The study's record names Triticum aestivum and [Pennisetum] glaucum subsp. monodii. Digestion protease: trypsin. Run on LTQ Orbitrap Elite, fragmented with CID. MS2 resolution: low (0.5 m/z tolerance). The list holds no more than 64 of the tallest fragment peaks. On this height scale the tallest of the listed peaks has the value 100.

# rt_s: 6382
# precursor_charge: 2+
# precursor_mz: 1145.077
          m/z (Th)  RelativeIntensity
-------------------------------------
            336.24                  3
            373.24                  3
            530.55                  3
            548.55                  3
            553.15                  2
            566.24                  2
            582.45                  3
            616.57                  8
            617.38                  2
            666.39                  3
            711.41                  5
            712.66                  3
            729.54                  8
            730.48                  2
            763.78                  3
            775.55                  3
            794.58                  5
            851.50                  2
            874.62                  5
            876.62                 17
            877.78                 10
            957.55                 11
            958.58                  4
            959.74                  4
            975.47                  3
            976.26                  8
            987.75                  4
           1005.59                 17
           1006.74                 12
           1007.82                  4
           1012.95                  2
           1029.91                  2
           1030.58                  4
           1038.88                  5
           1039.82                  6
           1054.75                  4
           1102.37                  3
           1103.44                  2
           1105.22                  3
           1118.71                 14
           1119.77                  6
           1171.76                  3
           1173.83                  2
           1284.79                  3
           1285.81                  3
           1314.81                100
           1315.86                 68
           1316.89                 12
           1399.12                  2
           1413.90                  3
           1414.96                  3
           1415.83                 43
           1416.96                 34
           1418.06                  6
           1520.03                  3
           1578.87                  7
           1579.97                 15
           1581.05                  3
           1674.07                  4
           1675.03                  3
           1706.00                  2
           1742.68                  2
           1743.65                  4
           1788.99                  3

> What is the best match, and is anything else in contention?
IVYGDYYTPVIEFLNEPTR
Chance of being right: 99%
Runners-up: -

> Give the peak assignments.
[(373.24, "y3"), (729.54, "y6"), (876.62, "y7"), (1005.59, "y8"), (1118.71, "y9"), (1314.81, "y11"), (1415.83, "y12"), (1578.87, "y13"), (711.41, "b6"), (874.62, "b7"), (975.47, "b8"), (1171.76, "b10"), (1284.79, "b11"), (1413.90, "b12"), (1674.07, "b14"), (957.55, "b8-H2O"), (730.48, "y6 M+1"), (877.78, "y7 M+1"), (958.58, "b8-H2O M+1"), (1006.74, "y8 M+1"), (1119.77, "y9 M+1"), (1285.81, "b11 M+1"), (1315.86, "y11 M+1"), (1414.96, "b12 M+1"), (1416.96, "y12 M+1"), (1675.03, "b14 M+1")]